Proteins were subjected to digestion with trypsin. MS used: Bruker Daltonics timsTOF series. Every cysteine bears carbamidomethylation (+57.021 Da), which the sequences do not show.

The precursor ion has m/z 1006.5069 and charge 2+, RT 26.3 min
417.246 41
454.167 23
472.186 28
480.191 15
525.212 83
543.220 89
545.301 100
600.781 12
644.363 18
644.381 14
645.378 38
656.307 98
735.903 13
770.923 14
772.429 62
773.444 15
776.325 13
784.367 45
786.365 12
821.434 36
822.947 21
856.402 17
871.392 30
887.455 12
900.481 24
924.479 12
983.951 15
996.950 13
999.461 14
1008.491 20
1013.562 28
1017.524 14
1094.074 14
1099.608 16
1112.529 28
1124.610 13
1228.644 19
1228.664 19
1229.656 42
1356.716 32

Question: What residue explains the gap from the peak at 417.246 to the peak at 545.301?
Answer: A gap of 128.055 fits glutamine (Q), residue mass 128.059.

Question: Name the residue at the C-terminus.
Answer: R = arginine.

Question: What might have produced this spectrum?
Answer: [Gln->pyro-Glu]-QQMTALQSQLQQVQLER
Match probability: 99%
Competing matches: -

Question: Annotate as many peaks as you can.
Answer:
417.25	y3
454.17	b4-H2O
472.19	b4
525.21	b5-H2O
543.22	b5
545.30	y4
644.38	y5
656.31	b6
770.92	y13²⁺
772.43	y6
784.37	b7
821.43	y14²⁺
871.39	b8
900.48	y7
999.46	b9
1013.56	y8
1112.53	b10
1124.61	y9-NH3
1228.66	y10
1356.72	y11

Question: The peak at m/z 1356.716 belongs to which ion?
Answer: That's y11 at m/z 1356.716, in other words the last 11 residues (QSQLQQVQLER), charge 1+.

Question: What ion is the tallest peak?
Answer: The annotation at m/z 545.301 is y4, which stands for the last 4 residues (QLER), charge 1+.

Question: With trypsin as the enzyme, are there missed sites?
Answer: Count: 0.

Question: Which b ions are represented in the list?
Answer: b4, b5, b6, b7, b8, b9 and b10.